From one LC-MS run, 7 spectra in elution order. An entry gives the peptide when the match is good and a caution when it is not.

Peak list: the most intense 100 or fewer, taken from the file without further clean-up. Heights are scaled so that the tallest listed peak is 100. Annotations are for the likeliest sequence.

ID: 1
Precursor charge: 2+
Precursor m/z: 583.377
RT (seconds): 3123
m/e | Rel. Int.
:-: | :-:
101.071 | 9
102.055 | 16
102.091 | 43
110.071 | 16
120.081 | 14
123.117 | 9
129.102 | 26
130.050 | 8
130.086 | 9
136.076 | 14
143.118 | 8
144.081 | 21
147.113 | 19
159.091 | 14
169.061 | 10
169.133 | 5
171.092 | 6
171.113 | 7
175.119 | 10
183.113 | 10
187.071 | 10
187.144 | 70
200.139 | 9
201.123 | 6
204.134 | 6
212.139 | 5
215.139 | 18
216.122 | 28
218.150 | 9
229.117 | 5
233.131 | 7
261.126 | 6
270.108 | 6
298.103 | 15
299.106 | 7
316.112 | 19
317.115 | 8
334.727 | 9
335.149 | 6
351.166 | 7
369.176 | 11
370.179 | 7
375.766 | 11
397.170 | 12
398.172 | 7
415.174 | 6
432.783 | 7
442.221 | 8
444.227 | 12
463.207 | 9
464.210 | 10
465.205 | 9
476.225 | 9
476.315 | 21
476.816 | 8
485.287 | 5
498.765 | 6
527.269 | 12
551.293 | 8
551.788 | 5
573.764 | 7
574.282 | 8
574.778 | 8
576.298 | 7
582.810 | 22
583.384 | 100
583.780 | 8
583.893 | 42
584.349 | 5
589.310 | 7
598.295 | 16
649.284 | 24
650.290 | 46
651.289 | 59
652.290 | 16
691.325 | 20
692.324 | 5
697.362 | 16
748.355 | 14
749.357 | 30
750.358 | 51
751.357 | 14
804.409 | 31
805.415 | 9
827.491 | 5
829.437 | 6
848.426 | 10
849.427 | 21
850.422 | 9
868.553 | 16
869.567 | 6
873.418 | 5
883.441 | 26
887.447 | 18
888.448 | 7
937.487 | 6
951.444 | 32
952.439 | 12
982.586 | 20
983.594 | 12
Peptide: no confident match
Precursor neutral mass: 1164.739 Da

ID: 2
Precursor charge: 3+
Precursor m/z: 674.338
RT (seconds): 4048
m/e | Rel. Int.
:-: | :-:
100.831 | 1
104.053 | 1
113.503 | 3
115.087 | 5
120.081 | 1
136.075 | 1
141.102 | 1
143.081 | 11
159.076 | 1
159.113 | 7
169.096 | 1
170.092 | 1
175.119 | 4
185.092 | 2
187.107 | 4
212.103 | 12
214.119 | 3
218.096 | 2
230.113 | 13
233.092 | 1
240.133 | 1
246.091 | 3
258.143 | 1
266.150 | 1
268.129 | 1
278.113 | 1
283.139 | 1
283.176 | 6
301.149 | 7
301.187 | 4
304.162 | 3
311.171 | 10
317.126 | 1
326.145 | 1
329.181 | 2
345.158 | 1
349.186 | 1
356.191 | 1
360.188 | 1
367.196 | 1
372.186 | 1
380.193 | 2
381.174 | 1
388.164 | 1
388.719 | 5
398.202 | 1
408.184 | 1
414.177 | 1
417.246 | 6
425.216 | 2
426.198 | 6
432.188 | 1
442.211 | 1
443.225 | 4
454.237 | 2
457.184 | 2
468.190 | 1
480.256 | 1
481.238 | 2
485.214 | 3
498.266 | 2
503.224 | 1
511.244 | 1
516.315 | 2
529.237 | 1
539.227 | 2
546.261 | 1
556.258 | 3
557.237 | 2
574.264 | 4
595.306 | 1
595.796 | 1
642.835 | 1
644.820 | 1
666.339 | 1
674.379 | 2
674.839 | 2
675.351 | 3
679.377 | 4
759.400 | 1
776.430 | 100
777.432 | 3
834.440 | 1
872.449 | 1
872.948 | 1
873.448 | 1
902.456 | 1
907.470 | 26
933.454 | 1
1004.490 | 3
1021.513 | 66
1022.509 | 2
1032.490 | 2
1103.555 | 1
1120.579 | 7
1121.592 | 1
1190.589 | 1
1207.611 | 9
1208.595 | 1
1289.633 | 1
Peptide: no reliable match
Precursor neutral mass: 2019.992 Da

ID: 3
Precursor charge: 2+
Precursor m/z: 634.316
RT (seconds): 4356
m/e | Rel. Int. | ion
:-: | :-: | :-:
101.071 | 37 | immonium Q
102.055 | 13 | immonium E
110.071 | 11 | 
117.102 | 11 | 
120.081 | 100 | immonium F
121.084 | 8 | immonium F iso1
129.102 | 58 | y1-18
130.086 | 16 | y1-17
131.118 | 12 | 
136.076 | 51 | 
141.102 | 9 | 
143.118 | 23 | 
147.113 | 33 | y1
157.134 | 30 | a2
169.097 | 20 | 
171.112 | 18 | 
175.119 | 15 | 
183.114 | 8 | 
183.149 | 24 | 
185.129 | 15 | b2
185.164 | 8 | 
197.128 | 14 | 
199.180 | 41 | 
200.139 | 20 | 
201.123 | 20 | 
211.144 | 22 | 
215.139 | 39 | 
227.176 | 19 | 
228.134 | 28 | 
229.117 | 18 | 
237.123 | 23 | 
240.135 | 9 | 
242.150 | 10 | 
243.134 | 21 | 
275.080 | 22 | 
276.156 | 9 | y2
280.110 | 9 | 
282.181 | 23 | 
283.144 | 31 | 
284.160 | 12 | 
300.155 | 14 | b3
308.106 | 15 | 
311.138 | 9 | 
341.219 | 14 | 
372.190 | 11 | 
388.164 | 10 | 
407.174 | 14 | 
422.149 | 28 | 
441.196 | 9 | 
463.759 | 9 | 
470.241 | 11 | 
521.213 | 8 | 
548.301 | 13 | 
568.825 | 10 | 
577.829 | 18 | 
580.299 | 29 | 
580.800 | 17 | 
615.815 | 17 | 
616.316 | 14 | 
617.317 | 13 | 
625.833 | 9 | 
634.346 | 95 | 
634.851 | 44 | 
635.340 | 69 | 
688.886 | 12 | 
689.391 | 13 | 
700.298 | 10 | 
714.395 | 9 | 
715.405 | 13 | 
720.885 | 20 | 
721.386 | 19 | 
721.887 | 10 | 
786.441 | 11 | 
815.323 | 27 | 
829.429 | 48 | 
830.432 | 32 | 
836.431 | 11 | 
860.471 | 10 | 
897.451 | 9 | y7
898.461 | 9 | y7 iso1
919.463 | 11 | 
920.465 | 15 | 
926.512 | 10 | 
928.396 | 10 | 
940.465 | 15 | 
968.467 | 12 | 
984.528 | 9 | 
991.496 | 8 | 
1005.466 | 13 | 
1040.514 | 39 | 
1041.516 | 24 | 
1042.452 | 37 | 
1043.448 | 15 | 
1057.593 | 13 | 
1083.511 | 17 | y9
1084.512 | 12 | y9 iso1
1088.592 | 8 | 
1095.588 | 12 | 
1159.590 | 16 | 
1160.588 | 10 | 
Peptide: ALDAFQQAFEK
Reliability: 70%
Not ruled out: something unlisted - 30%
Precursor neutral mass: 1266.617 Da

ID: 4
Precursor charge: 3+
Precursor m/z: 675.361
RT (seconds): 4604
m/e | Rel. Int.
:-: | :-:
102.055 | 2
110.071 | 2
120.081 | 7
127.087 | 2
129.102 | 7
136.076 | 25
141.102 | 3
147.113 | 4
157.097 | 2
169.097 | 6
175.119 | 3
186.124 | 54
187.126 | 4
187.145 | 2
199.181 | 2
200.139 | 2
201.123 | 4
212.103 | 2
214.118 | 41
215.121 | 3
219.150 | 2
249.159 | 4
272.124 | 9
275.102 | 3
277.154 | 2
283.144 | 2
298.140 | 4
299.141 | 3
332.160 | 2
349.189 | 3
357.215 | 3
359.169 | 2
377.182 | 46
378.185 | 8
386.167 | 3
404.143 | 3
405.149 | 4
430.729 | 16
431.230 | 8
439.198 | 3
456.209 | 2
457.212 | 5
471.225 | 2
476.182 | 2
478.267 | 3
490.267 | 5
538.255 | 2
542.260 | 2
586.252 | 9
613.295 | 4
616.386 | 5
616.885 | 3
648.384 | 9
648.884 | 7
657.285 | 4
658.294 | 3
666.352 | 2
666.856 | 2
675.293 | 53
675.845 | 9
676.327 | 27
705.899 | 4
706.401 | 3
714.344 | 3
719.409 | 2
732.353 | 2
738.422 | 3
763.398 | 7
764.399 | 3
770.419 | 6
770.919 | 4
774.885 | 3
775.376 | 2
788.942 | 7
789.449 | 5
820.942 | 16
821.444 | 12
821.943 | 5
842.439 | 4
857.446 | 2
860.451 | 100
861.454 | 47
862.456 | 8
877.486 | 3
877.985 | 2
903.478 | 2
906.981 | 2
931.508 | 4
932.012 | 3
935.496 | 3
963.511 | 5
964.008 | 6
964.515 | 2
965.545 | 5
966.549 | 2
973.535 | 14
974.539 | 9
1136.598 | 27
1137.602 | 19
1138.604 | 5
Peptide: none found
Precursor neutral mass: 2023.061 Da
Seems to contain ions of: NVYLPPFEAATK (2+, m/z 675.36): 147.113 -> y1, 214.118 -> b2, 377.182 -> b3, 490.267 -> b4, 763.398 -> y7, 860.451 -> y8, 973.535 -> y9, 1136.598 -> y10

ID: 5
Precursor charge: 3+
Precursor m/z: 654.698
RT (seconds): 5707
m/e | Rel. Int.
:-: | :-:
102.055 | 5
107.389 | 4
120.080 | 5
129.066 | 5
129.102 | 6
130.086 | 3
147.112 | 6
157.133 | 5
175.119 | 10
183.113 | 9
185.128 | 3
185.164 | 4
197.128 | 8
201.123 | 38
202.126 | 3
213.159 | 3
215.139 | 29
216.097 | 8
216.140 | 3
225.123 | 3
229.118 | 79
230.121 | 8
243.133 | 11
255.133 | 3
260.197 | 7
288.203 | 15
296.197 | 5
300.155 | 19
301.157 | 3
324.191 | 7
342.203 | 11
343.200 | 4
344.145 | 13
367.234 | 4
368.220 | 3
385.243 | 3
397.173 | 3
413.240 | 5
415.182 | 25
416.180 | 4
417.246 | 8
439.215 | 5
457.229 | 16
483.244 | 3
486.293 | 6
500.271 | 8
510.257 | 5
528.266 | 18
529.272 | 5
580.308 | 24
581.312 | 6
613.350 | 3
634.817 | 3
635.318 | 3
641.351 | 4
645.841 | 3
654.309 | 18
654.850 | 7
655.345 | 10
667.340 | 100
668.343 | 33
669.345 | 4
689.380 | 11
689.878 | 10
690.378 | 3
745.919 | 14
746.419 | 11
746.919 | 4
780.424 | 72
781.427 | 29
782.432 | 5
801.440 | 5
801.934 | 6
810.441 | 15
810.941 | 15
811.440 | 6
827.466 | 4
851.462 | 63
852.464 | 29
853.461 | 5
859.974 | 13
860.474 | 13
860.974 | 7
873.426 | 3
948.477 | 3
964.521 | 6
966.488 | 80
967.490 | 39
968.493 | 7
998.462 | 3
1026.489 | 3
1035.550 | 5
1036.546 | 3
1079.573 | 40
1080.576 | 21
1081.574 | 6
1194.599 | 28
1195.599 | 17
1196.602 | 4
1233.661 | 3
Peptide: unassigned
Precursor neutral mass: 1961.072 Da
Seems to contain ions of: LDLDALSYELR (2+, m/z 654.34): 175.119 -> y1, 229.118 -> b2, 288.203 -> y2, 342.203 -> b3, 417.246 -> y3, 457.229 -> b4, 528.266 -> b5, 580.308 -> y4, 641.351 -> b6, 667.340 -> y5, 780.424 -> y6, 851.462 -> y7, 966.488 -> y8, 1079.573 -> y9, 1194.599 -> y10

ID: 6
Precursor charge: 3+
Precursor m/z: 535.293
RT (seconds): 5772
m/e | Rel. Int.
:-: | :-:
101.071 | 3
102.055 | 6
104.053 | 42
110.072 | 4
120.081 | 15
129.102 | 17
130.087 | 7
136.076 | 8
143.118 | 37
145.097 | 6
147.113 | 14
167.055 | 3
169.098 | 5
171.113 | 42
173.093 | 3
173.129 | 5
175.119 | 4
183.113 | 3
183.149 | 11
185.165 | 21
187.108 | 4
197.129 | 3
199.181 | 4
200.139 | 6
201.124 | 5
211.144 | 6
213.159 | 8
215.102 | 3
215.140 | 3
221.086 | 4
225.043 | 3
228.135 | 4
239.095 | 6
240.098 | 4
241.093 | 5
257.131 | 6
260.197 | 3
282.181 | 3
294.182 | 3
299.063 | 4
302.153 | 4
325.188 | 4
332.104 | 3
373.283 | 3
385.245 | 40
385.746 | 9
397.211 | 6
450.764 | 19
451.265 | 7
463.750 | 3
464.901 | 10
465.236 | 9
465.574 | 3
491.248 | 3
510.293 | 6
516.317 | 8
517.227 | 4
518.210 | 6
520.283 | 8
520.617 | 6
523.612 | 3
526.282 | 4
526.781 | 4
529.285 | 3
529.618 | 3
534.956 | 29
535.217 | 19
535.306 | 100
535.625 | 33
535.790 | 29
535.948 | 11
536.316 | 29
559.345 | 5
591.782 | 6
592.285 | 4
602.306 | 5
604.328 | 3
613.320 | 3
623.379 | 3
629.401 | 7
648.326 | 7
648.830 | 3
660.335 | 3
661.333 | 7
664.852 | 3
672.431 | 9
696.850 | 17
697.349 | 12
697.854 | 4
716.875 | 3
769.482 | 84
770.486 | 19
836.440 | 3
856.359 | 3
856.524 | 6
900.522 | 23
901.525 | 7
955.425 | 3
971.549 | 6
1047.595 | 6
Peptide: no peptide assigned
Precursor neutral mass: 1602.857 Da
Seems to contain ions of: AVMPLADLIK (2+, m/z 535.82): 147.113 -> y1, 171.113 -> b2, 260.197 -> y2, 302.153 -> b3, 373.283 -> y3, 559.345 -> y5, 672.431 -> y6, 769.482 -> y7, 900.522 -> y8

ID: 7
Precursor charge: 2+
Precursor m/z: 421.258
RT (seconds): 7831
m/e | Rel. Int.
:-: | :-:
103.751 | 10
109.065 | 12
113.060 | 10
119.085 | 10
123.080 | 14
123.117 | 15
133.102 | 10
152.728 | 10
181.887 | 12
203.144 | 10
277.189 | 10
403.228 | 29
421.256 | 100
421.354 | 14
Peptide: unknown
Precursor neutral mass: 840.501 Da

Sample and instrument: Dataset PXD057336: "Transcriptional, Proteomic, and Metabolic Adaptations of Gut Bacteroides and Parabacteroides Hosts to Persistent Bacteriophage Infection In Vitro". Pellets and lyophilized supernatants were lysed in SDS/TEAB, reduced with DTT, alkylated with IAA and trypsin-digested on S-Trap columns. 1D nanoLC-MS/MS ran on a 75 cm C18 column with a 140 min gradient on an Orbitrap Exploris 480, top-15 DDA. Proteins were digested with trypsin. Tandem mass spectra were obtained on Orbitrap Exploris 480 by means of HCD fragmentation.